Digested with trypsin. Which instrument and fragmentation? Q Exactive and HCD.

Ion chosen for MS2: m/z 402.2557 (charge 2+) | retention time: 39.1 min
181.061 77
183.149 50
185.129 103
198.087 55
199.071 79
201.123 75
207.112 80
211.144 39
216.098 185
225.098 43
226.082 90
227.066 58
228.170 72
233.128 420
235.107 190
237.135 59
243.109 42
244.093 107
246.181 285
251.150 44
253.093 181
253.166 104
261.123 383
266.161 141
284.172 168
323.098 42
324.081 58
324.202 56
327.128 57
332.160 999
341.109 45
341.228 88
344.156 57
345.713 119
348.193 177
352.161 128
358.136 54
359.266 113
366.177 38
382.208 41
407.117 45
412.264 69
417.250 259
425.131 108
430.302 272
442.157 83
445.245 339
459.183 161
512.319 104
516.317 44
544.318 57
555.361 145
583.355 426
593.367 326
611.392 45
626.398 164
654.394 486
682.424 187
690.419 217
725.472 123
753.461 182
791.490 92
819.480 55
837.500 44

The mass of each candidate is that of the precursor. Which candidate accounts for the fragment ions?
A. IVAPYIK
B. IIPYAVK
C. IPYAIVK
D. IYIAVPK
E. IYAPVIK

It is C, IPYAIVK. b and y ions that find a matching peak: 3 for A, 3 for B, 8 for C, 2 for D and 6 for E.

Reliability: 0.99
Matched peaks: b4 (445.245), y5 (593.367), y2 (246.181), y4 (430.302), a4 (417.250), y6 (690.419), y6++ (345.713), y3 (359.266), y2-H2O (228.170), a2 (183.149), b2 (211.144)